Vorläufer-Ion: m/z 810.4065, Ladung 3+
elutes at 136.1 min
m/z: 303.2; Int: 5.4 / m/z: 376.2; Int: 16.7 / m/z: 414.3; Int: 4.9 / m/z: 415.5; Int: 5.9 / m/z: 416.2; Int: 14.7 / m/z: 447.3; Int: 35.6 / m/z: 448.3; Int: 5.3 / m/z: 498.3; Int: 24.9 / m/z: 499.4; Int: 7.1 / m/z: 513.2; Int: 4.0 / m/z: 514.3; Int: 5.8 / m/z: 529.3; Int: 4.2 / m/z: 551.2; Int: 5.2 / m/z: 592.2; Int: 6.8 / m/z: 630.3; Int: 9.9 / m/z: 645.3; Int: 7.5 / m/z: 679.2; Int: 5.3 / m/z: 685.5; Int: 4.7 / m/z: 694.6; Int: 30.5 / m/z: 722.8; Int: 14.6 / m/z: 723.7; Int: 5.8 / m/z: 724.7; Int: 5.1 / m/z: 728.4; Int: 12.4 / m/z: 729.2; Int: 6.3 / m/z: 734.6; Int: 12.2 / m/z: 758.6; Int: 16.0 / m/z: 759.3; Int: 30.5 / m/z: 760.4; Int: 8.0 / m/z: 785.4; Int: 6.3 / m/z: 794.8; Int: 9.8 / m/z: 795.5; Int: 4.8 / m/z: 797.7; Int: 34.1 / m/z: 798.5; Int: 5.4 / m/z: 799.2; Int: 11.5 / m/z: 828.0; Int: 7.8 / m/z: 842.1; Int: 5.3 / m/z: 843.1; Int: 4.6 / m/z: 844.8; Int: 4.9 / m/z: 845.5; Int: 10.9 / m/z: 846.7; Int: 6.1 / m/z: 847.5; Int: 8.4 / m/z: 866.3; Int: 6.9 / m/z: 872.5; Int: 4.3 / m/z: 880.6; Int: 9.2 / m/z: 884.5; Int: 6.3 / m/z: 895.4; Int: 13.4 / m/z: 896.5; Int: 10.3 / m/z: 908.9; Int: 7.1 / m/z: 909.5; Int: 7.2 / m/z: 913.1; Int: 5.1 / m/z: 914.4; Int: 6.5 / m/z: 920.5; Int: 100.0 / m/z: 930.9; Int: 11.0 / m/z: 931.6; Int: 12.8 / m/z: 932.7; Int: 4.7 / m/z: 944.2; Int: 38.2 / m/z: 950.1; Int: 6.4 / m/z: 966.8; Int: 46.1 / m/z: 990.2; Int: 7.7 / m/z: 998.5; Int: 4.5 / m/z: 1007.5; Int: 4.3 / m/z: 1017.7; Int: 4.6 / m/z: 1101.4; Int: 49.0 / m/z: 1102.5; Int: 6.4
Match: [+42.0106]-SVPATATATAEPSESDIETLIQR (99%)
PTMs: acetylation on the N-terminus
Elemental formula: C102H169N27O41
Calculated mass: 2428.1969 Da
Mass error: +0.3 ppm
Intensity explained: 38%
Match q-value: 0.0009
Protein match: Ankyrin repeat protein (PAPYR_1403, A0ABQ8UXB8)
Position in protein: 2-24
Protein's organism: Paratrimastix pyriformis
Precursor neutral mass: 2428.198 Da
Annotated peaks:
m/z: 303.2; Int: 5.4 <y2> / m/z: 376.2; Int: 16.7 <unassigned> / m/z: 414.3; Int: 4.9 <unassigned> / m/z: 415.5; Int: 5.9 <unassigned> / m/z: 416.2; Int: 14.7 <y3> / m/z: 447.3; Int: 35.6 <unassigned> / m/z: 448.3; Int: 5.3 <unassigned> / m/z: 498.3; Int: 24.9 <b5> / m/z: 499.4; Int: 7.1 <b5+i> / m/z: 513.2; Int: 4.0 <unassigned> / m/z: 514.3; Int: 5.8 <unassigned> / m/z: 529.3; Int: 4.2 <y4> / m/z: 551.2; Int: 5.2 <b6-H2O> / m/z: 592.2; Int: 6.8 <unassigned> / m/z: 630.3; Int: 9.9 <y5> / m/z: 645.3; Int: 7.5 <unassigned> / m/z: 679.2; Int: 5.3 <unassigned> / m/z: 685.5; Int: 4.7 <unassigned> / m/z: 694.6; Int: 30.5 <y12(2+)> / m/z: 722.8; Int: 14.6 <unassigned> / m/z: 723.7; Int: 5.8 <unassigned> / m/z: 724.7; Int: 5.1 <unassigned> / m/z: 728.4; Int: 12.4 <unassigned> / m/z: 729.2; Int: 6.3 <unassigned> / m/z: 734.6; Int: 12.2 <unassigned> / m/z: 758.6; Int: 16.0 <y13(2+)> / m/z: 759.3; Int: 30.5 <y6> / m/z: 760.4; Int: 8.0 <y6+i> / m/z: 785.4; Int: 6.3 <unassigned> / m/z: 794.8; Int: 9.8 <y14(2+)> / m/z: 795.5; Int: 4.8 <unassigned> / m/z: 797.7; Int: 34.1 <unassigned> / m/z: 798.5; Int: 5.4 <unassigned> / m/z: 799.2; Int: 11.5 <unassigned> / m/z: 828.0; Int: 7.8 <unassigned> / m/z: 842.1; Int: 5.3 <unassigned> / m/z: 843.1; Int: 4.6 <unassigned> / m/z: 844.8; Int: 4.9 <unassigned> / m/z: 845.5; Int: 10.9 <unassigned> / m/z: 846.7; Int: 6.1 <unassigned> / m/z: 847.5; Int: 8.4 <unassigned> / m/z: 866.3; Int: 6.9 <unassigned> / m/z: 872.5; Int: 4.3 <y7> / m/z: 880.6; Int: 9.2 <y16(2+)> / m/z: 884.5; Int: 6.3 <unassigned> / m/z: 895.4; Int: 13.4 <b10-H2O> / m/z: 896.5; Int: 10.3 <unassigned> / m/z: 908.9; Int: 7.1 <unassigned> / m/z: 909.5; Int: 7.2 <unassigned> / m/z: 913.1; Int: 5.1 <unassigned> / m/z: 914.4; Int: 6.5 <unassigned> / m/z: 920.5; Int: 100.0 <unassigned> / m/z: 930.9; Int: 11.0 <y17(2+)> / m/z: 931.6; Int: 12.8 <unassigned> / m/z: 932.7; Int: 4.7 <unassigned> / m/z: 944.2; Int: 38.2 <unassigned> / m/z: 950.1; Int: 6.4 <unassigned> / m/z: 966.8; Int: 46.1 <y18(2+)> / m/z: 990.2; Int: 7.7 <unassigned> / m/z: 998.5; Int: 4.5 <unassigned> / m/z: 1007.5; Int: 4.3 <b20(2+)> / m/z: 1017.7; Int: 4.6 <unassigned> / m/z: 1101.4; Int: 49.0 <y21(2+)> / m/z: 1102.5; Int: 6.4 <unassigned>

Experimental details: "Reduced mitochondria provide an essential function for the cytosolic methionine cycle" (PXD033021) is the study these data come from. This one is from Paratrimastix pyriformis. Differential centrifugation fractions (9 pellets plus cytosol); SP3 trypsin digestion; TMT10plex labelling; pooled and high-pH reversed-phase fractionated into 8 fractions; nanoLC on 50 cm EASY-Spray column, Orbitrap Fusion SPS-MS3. The sample: material: cells; tmt channels: differential centrifugation subcellular fractions (LOPIT). The sample was digested using trypsin. Mass spectrometer: Orbitrap Fusion. Fragmentation method: CID. Expect fragment mass errors of up to 0.5 m/z.